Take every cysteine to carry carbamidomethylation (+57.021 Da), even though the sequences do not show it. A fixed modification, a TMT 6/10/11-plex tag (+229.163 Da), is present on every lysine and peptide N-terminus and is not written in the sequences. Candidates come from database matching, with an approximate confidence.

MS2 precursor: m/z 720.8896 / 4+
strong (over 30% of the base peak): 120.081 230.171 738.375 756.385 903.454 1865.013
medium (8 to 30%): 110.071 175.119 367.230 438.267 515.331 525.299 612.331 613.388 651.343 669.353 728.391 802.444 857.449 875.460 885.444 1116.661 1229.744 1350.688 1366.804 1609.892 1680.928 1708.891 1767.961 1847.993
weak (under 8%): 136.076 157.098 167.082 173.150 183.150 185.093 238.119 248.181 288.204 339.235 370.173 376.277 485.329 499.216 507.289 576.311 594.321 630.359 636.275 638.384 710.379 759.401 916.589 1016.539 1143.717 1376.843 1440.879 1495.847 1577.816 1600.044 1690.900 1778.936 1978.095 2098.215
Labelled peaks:
* 175.119 = y1
* 288.204 = y2
* 515.331 = y4
* 630.359 = y5
* 759.401 = y6
* 1116.661 = y7
* 1229.744 = y8
* 1366.804 = y9
* 1495.847 = y10
* 1609.892 = y11
* 1680.928 = y12
* 1767.961 = y13
* 1865.013 = y14
* 1978.095 = y15
* 367.230 = b1
* 438.267 = b2
* 525.299 = b3
* 612.331 = b4
* 669.353 = b5
* 756.385 = b6
* 903.454 = b7
* 1016.539 = b8
* 1847.993 = y14-NH3
* 507.289 = b3-H2O
* 594.321 = b4-H2O
* 651.343 = b5-H2O
* 738.375 = b6-H2O
* 885.444 = b7-H2O
* 339.235 = a1
* 728.391 = a6
* 875.460 = a7
* 157.098 = int(PS-CO)
* 167.082 = int(PS-H2O)
* 185.093 = int(PS)
* 370.173 = int(PSAN)
* 499.216 = int(PSANE)
* 636.275 = int(PSANEH)
* 110.071 = imm H
* 120.081 = imm F
* 230.171 = cleaved tag
Possible peptides:
1) HASSGSFLPSANEHLKEDLNLR (secure, 99%)
Modifications: only the fixed ones; Chemical formula: C120[13C]8H204N34[15N]2O39; Calculated mass: 2879.5295 Da; Share of listed intensity explained: 86%; Source protein: Glutaredoxin-3 (GLRX3, O76003); Measured neutral mass: 2879.529 Da; Order taken from the database: L19-N20

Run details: Source species: Homo sapiens. Sample details: strain: iPSC line with NKX2-1 GFP and SFTPC tdTomato reporters; material: iPSC-derived alveolar epithelial type 2 cells; genotype: doxycycline-inducible KRAS G12D in AAVS1; extract: whole proteome; tmt mix: doxycycline vs vehicle. Proteins were proteolysed with trypsin. Note that the instrument was Q Exactive HF-X. Fragment m/z values are singly charged equivalents where a charge could be assigned, and as recorded otherwise.